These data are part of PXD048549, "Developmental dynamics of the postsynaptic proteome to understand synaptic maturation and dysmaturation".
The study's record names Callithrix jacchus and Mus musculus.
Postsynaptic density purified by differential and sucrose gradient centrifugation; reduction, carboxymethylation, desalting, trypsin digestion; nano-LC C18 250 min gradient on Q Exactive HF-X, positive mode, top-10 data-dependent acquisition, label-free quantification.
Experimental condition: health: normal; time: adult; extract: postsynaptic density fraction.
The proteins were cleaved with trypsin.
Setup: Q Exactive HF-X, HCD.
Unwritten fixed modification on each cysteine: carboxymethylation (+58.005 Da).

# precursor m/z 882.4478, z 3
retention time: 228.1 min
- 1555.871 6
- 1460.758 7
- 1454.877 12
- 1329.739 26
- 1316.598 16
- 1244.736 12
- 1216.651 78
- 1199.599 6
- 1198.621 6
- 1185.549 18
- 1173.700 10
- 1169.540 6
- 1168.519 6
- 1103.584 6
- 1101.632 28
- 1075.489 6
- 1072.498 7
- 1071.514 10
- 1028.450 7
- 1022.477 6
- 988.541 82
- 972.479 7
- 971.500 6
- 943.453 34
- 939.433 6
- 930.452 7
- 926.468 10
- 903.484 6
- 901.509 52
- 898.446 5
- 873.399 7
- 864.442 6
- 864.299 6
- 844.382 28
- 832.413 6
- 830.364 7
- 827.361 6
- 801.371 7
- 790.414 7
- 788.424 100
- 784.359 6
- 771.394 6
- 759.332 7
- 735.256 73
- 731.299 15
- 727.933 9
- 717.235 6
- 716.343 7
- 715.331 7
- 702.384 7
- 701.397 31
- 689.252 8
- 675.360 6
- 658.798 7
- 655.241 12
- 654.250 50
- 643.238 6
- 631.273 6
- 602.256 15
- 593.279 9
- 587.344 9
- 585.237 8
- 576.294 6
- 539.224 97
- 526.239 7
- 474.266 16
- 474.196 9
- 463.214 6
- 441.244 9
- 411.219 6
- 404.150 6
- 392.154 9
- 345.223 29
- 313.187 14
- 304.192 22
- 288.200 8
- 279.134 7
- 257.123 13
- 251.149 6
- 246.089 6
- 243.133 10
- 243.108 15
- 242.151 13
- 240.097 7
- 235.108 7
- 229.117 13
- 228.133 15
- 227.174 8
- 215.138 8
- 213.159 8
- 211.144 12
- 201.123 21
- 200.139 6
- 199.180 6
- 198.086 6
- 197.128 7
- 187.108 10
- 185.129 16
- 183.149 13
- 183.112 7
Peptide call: ALQQCELVQNMIDLSISNLEGLR
P(correct): 99%
Modifications: only the fixed ones
Chemical formula: C111H189N31O39S2
Calculated monoisotopic mass: 2644.3200 Da
Mass error: +0.6 ppm
Intensity explained: 56%
Bonds covered: 20 of 22
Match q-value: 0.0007
Marked peaks:
  183.112 internal LS-H2O
  185.129 b2
  200.139 internal VQ-CO
  201.123 internal LS
  213.159 internal LV
  215.138 internal EL-CO
  228.133 internal VQ
  229.117 internal ID
  242.151 internal LQ
  243.108 internal QN
  243.133 internal EL
  246.089 internal NM
  257.123 internal QQ
  288.200 y2
  313.187 b3
  345.223 y3
  404.150 internal CEL
  441.244 b4
  474.266 y4
  585.237 b5-NH3
  587.344 y5
  602.256 b5
  701.397 y6
  731.299 b6
  771.394 y7-NH3
  788.424 y7
  827.361 b7-NH3
  844.382 b7
  901.509 y8
  943.453 b8
  971.500 y9-NH3
  988.541 y9
  1071.514 b9
  1101.632 y10
  1168.519 b10-NH3
  1185.549 b10
  1198.621 y11-H2O
  1216.651 y11
  1316.598 b11
  1329.739 y12
  1460.758 y13